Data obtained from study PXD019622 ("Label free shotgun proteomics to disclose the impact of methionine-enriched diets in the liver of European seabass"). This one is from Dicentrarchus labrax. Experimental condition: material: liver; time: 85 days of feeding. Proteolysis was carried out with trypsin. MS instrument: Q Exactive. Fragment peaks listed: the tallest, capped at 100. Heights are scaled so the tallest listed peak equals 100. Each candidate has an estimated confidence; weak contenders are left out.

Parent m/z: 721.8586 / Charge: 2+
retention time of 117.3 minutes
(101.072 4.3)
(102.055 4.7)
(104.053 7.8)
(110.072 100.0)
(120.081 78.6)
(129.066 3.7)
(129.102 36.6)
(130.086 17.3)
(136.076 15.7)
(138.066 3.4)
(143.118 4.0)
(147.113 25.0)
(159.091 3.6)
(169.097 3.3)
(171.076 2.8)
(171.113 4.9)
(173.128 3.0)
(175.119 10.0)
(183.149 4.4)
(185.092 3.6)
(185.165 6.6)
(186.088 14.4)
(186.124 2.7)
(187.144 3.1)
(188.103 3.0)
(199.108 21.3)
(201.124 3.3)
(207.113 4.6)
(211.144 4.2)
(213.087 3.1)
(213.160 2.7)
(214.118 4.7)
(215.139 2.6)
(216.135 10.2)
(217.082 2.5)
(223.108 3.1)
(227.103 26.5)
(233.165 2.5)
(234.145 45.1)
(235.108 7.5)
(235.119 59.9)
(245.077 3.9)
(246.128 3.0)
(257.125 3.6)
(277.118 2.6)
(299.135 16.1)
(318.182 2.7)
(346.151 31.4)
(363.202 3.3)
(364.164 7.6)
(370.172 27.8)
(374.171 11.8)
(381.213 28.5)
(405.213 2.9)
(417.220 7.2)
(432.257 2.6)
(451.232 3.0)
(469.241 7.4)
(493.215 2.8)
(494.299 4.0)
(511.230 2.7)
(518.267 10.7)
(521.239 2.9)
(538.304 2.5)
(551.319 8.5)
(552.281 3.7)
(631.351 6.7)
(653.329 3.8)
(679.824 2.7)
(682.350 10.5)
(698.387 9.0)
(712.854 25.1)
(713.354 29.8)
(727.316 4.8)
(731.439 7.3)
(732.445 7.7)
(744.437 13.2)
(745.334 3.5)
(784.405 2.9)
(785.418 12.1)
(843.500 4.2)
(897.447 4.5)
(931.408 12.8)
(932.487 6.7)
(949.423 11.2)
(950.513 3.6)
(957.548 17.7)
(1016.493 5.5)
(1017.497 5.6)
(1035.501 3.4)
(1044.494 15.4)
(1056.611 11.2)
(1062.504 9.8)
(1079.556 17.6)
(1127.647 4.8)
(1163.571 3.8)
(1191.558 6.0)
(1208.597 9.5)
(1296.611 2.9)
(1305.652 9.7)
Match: HPEFFSFGLFSK (confident, 99%)
Mods: none | Formula: C72H95N15O17 | Backbone bonds with an ion: 11 of 11 | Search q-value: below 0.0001 | Source protein: Saccharopine dehydrogenase-like oxidoreductase (LOC127351551, A0A8C4DQ07) | Protein positions: 315-326 | Taxon: Dicentrarchus labrax | Order not fixed by the main ion series: none
Peaks accounted for: 147.113 [y1 +K], 234.145 [y2 +S], 381.213 [y3 +F], 494.299 [y4 +L], 551.319 [y5 +G], 698.387 [y6 +F], 785.418 [y7 +S], 932.487 [y8 +F], 1079.556 [y9 +F], 1208.597 [y10 +E], 1305.652 [y11 +P], 653.329 [y11++], 235.119 [b2 +HP], 364.164 [b3 +E], 511.230 [b4 +F], 745.334 [b6 +FS], 949.423 [b8 +FG], 1062.504 [b9 +L], 1296.611 [b11 +FS], 129.102 [y1-H2O], 130.086 [y1-NH3], 216.135 [y2-H2O], 363.202 [y3-H2O], 346.151 [b3-H2O], 493.215 [b4-H2O], 727.316 [b6-H2O], 931.408 [b8-H2O], 1044.494 [b9-H2O], 1191.558 [b10-H2O], 712.854 [precursor-H2O++], 143.118 [GL-CO internal], 171.113 [GL internal], 199.108 [PE-CO internal], 207.113 [FS-CO internal], 227.103 [PE internal], 235.108 [FS internal], 277.118 [EF internal], 318.182 [FGL internal], 374.171 [PEF internal], 405.213 [SFGL internal], 521.239 [PEFF internal], 102.055 [imm. E], 110.072 [imm. H], 120.081 [imm. F], 713.354 [precursor-H2O++ isotope]